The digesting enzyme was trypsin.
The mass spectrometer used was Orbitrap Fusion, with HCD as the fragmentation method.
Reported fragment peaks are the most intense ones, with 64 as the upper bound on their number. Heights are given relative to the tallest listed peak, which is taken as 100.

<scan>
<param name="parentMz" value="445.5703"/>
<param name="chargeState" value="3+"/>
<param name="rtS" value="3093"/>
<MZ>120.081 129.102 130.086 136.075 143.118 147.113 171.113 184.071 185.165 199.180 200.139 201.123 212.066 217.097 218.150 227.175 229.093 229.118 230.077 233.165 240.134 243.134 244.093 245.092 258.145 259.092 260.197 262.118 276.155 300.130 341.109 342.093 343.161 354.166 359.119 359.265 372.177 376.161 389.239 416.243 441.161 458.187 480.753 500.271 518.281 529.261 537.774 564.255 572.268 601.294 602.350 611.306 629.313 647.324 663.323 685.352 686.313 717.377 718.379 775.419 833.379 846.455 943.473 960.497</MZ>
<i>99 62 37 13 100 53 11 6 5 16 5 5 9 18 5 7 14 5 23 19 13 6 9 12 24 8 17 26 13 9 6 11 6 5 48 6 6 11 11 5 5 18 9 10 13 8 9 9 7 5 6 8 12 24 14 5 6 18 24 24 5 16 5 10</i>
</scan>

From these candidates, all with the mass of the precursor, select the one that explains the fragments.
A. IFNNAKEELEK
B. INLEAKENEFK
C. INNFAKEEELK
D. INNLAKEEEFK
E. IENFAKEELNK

A fits best. Compare the matched b and y ions: 11 for A, 2 for B, 8 for C, 2 for D and 4 for E.

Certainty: 0.99
Labelled peaks: 147.113 = y1+, 276.155 = y2+, 389.239 = y3+, 518.281 = y4+, 647.324 = y5+, 775.419 = y6+, 846.455 = y7+, 960.497 = y8+, 480.753 = y8++, 537.774 = y9++, 611.306 = y10++, 129.102 = y1-H2O+, 130.086 = y1-NH3+, 258.145 = y2-H2O+, 500.271 = y4-H2O+, 629.313 = y5-H2O+, 943.473 = y8-NH3+, 529.261 = y9-NH3++, 233.165 = a2+, 300.130 = internal-NNA, 354.166 = internal-EEL-H2O, 372.177 = internal-EEL, 376.161 = internal-FNN, 120.081 = Imm-F